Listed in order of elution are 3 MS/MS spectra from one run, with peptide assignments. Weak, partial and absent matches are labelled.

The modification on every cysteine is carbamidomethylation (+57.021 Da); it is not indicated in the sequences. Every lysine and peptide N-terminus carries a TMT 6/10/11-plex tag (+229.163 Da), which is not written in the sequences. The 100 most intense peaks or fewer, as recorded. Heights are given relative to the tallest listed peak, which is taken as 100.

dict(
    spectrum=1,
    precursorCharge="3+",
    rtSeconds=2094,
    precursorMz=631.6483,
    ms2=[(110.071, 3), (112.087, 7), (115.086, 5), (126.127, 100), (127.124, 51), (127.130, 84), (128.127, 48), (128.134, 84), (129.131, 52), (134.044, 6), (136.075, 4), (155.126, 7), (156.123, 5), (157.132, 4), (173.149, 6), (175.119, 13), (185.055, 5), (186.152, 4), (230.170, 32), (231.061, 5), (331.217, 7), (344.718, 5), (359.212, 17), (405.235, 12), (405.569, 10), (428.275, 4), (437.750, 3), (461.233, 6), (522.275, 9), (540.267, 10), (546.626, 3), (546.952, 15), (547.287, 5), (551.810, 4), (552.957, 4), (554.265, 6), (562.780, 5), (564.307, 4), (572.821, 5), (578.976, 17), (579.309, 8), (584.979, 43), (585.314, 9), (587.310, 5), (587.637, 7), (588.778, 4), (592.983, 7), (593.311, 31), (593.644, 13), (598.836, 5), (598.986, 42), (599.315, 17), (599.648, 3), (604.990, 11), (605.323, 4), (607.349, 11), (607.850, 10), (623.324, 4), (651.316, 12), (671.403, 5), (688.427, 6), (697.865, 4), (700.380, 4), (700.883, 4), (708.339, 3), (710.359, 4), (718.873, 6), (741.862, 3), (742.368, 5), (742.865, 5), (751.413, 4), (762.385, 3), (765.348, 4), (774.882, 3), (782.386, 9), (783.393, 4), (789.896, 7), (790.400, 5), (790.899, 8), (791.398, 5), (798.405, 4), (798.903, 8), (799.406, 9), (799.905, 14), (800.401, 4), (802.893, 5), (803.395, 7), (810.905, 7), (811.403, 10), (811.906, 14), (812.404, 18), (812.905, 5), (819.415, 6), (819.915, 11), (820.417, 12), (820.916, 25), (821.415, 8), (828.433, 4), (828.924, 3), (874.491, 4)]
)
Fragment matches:
- immonium R-NH3, 112.087
- reporter, 126.127
- reporter, 127.124
- reporter, 127.130
- reporter, 128.127
- reporter, 128.134
- reporter, 129.131
- immonium Y, 136.075
- y1+, 175.119
- intact tag, 230.170
- a1+, 331.217
- y4-H3PO4++, 344.718
- b1+, 359.212
- y6-H3PO4++, 437.750
- b6++, 461.233
- b2+, 522.275
- b8++, 554.265
- y9-H3PO4++, 572.821
- b9-H3PO4++, 588.778
- parent-H3PO4+++, 598.986
- parent-H3PO4+++ isotope, 599.315
- parent-H3PO4+++ 2nd isotope, 599.648
- a3+, 623.324
- b3+, 651.316
- y4-H3PO4+, 688.427
- b4+, 708.339
- y11-H3PO4++, 718.873
- y6-H3PO4+, 874.491
Assignment: EYEGGRGES[+79.9663]SKR
Assignment confidence: 0.55
Alternatives: EYEGGRGESS[+79.9663]KR (confidence 0.45)
The site of the modification is ambiguous.

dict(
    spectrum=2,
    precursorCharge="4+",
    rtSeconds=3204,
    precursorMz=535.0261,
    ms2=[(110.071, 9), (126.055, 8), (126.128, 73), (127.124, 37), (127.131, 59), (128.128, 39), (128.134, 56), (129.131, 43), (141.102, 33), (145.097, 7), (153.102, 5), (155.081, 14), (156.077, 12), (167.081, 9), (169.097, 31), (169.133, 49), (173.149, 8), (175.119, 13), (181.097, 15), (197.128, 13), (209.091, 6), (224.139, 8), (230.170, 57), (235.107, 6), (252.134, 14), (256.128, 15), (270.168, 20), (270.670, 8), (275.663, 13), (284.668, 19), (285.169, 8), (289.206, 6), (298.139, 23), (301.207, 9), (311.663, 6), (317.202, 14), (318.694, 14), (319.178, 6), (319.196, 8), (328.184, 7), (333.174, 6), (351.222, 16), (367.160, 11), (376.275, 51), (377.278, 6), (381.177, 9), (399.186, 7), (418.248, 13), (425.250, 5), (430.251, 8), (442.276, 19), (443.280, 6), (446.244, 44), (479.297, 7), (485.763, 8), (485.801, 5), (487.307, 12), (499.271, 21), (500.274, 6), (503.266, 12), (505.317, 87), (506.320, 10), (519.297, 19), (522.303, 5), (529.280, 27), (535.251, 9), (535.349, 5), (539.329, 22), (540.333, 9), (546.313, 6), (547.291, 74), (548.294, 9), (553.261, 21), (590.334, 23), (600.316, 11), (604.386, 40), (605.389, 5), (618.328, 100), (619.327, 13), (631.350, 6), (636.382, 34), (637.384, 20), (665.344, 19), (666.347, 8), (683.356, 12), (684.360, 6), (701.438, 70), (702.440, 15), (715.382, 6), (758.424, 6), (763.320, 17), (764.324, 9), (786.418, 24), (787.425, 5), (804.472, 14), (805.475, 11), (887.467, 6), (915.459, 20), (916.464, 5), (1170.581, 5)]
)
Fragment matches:
- reporter, 126.128
- reporter, 127.124
- reporter, 127.131
- reporter, 128.128
- reporter, 128.134
- reporter, 129.131
- internal-AP-CO, 141.102
- internal-AP, 169.097
- internal-PV-CO, 169.133
- internal-PV, 197.128
- intact tag, 230.170
- a1+, 289.206
- internal-PAE, 298.139
- b1+, 317.202
- y4++, 351.222
- y1+, 376.275
- y1+ isotope, 377.278
- internal-ETAP, 399.186
- a2+, 418.248
- b2+, 446.244
- y2-H2O+, 487.307
- y2+, 505.317
- y2+ isotope, 506.320
- a3+, 519.297
- b3-H2O+, 529.280
- b3+, 547.291
- b3+ isotope, 548.294
- a4+, 590.334
- b4-H2O+, 600.316
- y3+, 604.386
- y3+ isotope, 605.389
- b4+, 618.328
- b4+ isotope, 619.327
- y4+, 701.438
- y4+ isotope, 702.440
- b5+, 715.382
- a6+, 758.424
- b6+, 786.418
- b6+ isotope, 787.425
- a7+, 887.467
- b7+, 915.459
- b7+ isotope, 916.464
- b10-H3PO4+, 1170.581
Assignment: SETAPAETAT[+79.9663]PAPVEK
Assignment confidence: 0.60
Alternatives: SETAPAET[+79.9663]ATPAPVEK (confidence 0.35)
The site of the modification is ambiguous.

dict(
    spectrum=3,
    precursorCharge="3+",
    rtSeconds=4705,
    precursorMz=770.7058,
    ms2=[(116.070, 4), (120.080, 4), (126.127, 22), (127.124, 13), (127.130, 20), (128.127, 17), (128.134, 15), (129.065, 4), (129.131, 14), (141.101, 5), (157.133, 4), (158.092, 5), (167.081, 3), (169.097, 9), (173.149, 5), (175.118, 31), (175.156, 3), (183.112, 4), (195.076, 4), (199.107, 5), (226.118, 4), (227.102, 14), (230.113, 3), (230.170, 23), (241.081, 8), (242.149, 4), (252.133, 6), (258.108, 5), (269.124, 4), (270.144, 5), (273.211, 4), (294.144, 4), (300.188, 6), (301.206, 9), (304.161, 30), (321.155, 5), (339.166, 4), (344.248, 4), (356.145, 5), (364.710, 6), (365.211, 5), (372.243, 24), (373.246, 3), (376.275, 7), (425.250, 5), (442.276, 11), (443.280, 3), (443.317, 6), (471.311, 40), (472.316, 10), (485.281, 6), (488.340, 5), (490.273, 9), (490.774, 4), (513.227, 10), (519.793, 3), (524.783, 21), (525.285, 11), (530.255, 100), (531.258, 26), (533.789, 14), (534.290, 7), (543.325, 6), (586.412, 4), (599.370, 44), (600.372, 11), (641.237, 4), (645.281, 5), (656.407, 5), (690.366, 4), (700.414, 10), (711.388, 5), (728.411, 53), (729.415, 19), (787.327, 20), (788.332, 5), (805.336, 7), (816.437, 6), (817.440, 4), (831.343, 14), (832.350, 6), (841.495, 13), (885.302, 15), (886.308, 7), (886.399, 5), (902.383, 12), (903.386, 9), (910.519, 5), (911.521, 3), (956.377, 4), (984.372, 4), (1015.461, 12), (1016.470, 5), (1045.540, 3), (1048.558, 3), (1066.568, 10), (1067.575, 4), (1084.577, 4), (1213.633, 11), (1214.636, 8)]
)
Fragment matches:
- reporter, 126.127
- reporter, 127.124
- reporter, 127.130
- reporter, 128.127
- reporter, 128.134
- internal-AG, 129.065
- reporter, 129.131
- y1-NH3+, 158.092
- y1+, 175.118
- internal-PE-CO, 199.107
- internal-PE, 227.102
- internal-QE-CO, 230.113
- intact tag, 230.170
- internal-LAG, 242.149
- internal-QE, 258.108
- a1+, 273.211
- b1+, 301.206
- y2+, 304.161
- a2+, 344.248
- internal-PEE, 356.145
- b2+, 372.243
- b2+ isotope, 373.246
- a3+, 443.317
- b3+, 471.311
- b3+ isotope, 472.316
- y4-NH3+, 513.227
- y4+, 530.255
- y4+ isotope, 531.258
- b4+, 599.370
- b4+ isotope, 600.372
- y5+, 645.281
- a5+, 700.414
- b5-NH3+, 711.388
- b5+, 728.411
- b5+ isotope, 729.415
- y7+, 831.343
- y7+ isotope, 832.350
- b6+, 841.495
- y8+, 902.383
- y8+ isotope, 903.386
- b7-H3PO4+, 910.519
- b7-H3PO4+ isotope, 911.521
- y9+, 1015.461
- y9+ isotope, 1016.470
- b9-H3PO4+, 1084.577
Assignment: AAVQELS[+79.9663]SSILAGEDPEER
Assignment confidence: 0.80
Alternatives: AAVQELSS[+79.9663]SILAGEDPEER (confidence 0.10); AAVQELSSS[+79.9663]ILAGEDPEER (confidence 0.10)
The site of the modification is ambiguous.

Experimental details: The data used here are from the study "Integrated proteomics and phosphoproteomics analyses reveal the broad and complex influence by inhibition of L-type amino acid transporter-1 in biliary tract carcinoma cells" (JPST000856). The origin of the sample is Homo sapiens. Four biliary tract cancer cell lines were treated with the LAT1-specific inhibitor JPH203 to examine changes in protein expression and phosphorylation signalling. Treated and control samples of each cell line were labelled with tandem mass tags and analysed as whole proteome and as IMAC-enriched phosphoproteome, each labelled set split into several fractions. Conditions of this sample: strain: HuCCT1; material: biliary tract cancer cells; extract: IMAC phosphopeptide enrichment. The protease used was trypsin. Data acquired on Q Exactive.